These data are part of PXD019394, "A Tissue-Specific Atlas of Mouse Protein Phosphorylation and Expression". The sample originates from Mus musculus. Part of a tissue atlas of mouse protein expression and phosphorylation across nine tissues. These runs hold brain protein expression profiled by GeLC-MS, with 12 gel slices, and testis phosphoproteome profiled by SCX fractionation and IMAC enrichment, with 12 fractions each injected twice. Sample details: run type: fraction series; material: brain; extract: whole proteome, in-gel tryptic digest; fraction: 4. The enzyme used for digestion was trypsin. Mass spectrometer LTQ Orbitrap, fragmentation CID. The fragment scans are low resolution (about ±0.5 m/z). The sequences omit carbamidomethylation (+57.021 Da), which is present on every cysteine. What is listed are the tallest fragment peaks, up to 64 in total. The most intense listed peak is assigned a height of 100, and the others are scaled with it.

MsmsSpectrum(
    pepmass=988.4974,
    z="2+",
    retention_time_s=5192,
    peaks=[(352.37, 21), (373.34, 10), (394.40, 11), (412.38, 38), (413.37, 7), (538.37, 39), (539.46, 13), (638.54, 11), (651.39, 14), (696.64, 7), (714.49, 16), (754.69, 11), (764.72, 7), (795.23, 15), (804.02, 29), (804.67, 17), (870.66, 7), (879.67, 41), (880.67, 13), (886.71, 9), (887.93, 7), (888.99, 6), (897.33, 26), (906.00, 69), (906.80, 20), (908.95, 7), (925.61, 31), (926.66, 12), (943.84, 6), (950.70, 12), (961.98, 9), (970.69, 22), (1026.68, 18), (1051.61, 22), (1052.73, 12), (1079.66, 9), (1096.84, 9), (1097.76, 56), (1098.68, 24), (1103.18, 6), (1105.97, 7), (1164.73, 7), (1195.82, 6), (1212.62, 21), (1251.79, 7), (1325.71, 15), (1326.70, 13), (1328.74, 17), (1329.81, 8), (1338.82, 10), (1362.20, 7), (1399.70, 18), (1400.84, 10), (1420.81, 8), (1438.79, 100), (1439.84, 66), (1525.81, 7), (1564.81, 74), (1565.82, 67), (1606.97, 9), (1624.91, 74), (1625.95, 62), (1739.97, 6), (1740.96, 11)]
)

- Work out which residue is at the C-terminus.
  Phenylalanine [F].

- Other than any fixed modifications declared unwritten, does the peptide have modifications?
  No modification to report.

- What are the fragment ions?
  y3 +DAF = 352.37 | y5 +SV = 538.37 | y6 +L = 651.39 | y7 +L = 764.72 | y8 +D = 879.67 | y9 +A = 950.70 | y10 +T = 1051.61 | y11 +L = 1164.73 | y12 +S = 1251.79 | y13 +S = 1338.82 | y15 +PE = 1564.81 | b5 = 412.38 | b7 +PE = 638.54 | b10 +SSL = 925.61 | b11 +T = 1026.68 | b12 +A = 1097.76 | b13 +D = 1212.62 | b14 +L = 1325.71 | b15 +L = 1438.79 | b16 +S = 1525.81 | b17 +V = 1624.91 | b18 +D = 1739.97 | b5-H2O = 394.40 | b12-H2O = 1079.66 | b15-H2O = 1420.81 | b17-H2O = 1606.97 | b5 13C = 413.37 | y5 13C = 539.46 | y8 13C = 880.67 | b10 13C = 926.66 | y10 13C = 1052.73 | b12 13C = 1098.68 | b14 13C = 1326.70 | b15 13C = 1439.84 | y15 13C = 1565.82 | b17 13C = 1625.95

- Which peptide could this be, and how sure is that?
  GASPVPESSLTADLLSVDAF
P(correct): 99%
Other candidates: none

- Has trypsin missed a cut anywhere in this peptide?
  Missed cleavages: none.